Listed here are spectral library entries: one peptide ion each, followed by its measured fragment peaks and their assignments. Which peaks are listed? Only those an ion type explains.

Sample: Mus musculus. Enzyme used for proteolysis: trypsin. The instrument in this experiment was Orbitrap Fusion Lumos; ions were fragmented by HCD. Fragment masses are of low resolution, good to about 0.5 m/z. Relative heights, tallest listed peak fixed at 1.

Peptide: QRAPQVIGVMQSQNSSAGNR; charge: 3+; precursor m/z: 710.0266
104.1: 0.197 <immonium M>
175.2: 0.114 <y1>
285.1: 0.125 <b2>
289.1: 0.124 <y2>
291.1: 0.259 <b5²⁺>
340.9: 0.329 <b6²⁺>
346.2: 0.272 <y3>
397.4: 0.178 <b7²⁺>
417.2: 0.380 <y4>
425.9: 0.906 <b8²⁺>
475.4: 0.514 <b9²⁺>
504.3: 0.321 <y5>
541.0: 0.088 <b10²⁺>
581.2: 0.425 <b5>
582.2: 0.199 <b5 iso1>
590.2: 0.087 <y11²⁺>
591.2: 0.452 <y6>
592.2: 0.171 <y6 iso1>
648.3: 0.099 <b12²⁺>
680.4: 0.663 <b6>
681.3: 0.222 <b6 iso1>
687.3: 0.205 <y7-H2O>
705.3: 0.621 <y7>
706.2: 0.280 <y7 iso1>
765.4: 0.137 <a7 or y15-H2O²⁺>
793.4: 0.520 <b7>
794.4: 0.236 <b7 iso1>
815.4: 0.817 <y8-H2O>
816.4: 0.470 <y8-H2O iso1>
833.4: 0.521 <y8>
834.4: 0.203 <y8 iso1>
850.4: 0.873 <b8>
851.4: 0.397 <b8 iso1>
902.4: 0.089 <y9-H2O>
920.4: 1.000 <y9>
921.4: 0.649 <y9 iso1>
949.5: 0.609 <b9>
950.5: 0.329 <b9 iso1>
1048.4: 0.128 <y10>
How sure: 99%